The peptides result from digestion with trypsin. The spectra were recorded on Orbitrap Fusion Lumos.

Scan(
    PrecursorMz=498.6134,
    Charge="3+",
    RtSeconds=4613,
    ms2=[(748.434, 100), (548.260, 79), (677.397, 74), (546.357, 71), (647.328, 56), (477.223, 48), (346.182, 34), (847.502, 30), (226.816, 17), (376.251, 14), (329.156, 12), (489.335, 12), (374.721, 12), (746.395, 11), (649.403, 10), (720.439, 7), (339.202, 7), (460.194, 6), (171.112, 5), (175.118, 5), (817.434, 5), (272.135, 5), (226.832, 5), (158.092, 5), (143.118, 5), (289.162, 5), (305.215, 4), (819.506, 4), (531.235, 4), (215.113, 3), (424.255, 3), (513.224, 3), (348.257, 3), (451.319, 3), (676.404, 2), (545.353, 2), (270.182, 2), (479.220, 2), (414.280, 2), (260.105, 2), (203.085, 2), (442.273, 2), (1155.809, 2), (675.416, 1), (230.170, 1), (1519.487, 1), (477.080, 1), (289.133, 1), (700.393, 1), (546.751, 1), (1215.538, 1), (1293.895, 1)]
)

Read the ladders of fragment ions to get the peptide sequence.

The precursor at m/z 498.6134 with charge 3+ has a neutral mass of 1492.818 Da.

y ions read from the C-terminal end; the starting point is water plus a proton (19.018):
y1 175.118: +156.100 = R
y(n) 289.162: +114.044 = possibly N, or G + G
y(n) 346.182: +57.020 = G
y(n) 477.223: +131.041 = M
y(n) 548.260: +71.037 = A
y(n) 647.328: +99.068 = V
y(n) 746.395: +99.067 = V
y(n) 817.434: +71.039 = A
From the last y ion up to MH+: 676.39 = a gap that this step does not resolve

Stepping through the b ions from the N-terminus, beginning from a proton (1.007):
b1 376.251: +375.244 = A with the terminal +304.21
b2 489.335: +113.084 = L/I
b3 546.357: +57.022 = G
b4 677.397: +131.040 = M
b5 748.434: +71.037 = A
b6 847.502: +99.068 = V

So far the sequence reads [TMTpro]-ALGMAVVAMG<114.044>R, with masses in place of the unread parts. Read L as L or I.

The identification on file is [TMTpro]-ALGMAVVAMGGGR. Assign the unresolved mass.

- GG: calculated 114.043, observed 114.044
Calculated mass 1492.818 Da; observed 1492.818 Da.

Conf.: 99%
Assignments:
- y1, 175.118
- y3, 289.162
- y4, 346.182
- y5, 477.223
- y6, 548.260
- y7, 647.328
- y8, 746.395
- y9, 817.434
- b1, 376.251
- b2, 489.335
- b3, 546.357
- b4, 677.397
- b5, 748.434
- b6, 847.502
- y1-NH3, 158.092
- y2-NH3, 215.113
- y3-NH3, 272.135
- y4-NH3, 329.156
- y5-NH3, 460.194
- y6-NH3, 531.235
- a1, 348.257
- a4, 649.403
- a5, 720.439
- a6, 819.506
- internal-LG-CO, 143.118
- internal-LG, 171.112
- internal-MA, 203.085
- internal-GMA, 260.105
- internal-AVV, 270.182
- whole tag, 305.215